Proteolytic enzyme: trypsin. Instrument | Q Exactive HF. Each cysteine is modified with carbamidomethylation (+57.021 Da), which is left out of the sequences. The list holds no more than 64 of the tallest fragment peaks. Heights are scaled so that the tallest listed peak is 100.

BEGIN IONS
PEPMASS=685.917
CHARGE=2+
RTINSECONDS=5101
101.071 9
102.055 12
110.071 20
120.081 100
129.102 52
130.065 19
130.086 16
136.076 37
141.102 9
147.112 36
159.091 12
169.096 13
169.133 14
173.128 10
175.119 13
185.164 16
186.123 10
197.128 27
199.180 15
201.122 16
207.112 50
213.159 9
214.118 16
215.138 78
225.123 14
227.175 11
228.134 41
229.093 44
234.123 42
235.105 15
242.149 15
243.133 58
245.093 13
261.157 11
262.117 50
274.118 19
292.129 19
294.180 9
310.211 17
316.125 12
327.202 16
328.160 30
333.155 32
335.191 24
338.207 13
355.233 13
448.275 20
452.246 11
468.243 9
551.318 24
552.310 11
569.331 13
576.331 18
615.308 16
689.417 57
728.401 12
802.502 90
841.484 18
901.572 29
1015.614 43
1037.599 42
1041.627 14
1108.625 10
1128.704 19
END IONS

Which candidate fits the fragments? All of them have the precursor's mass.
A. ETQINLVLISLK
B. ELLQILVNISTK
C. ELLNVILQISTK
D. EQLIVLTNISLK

C, ELLNVILQISTK.

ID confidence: 0.99
Fragment annotation: [(147.112, "y1"), (335.191, "y3"), (448.275, "y4"), (576.331, "y5"), (689.417, "y6"), (802.502, "y7"), (901.572, "y8"), (1015.614, "y9"), (1128.704, "y10"), (243.133, "b2"), (569.331, "b5"), (129.102, "y1-H2O"), (130.086, "y1-NH3"), (225.123, "b2-H2O"), (338.207, "b3-H2O"), (452.246, "b4-H2O"), (551.318, "b5-H2O"), (102.055, "a1"), (215.138, "a2"), (327.202, "int(LNV)"), (355.233, "int(ILQ)"), (101.071, "immonium Q")]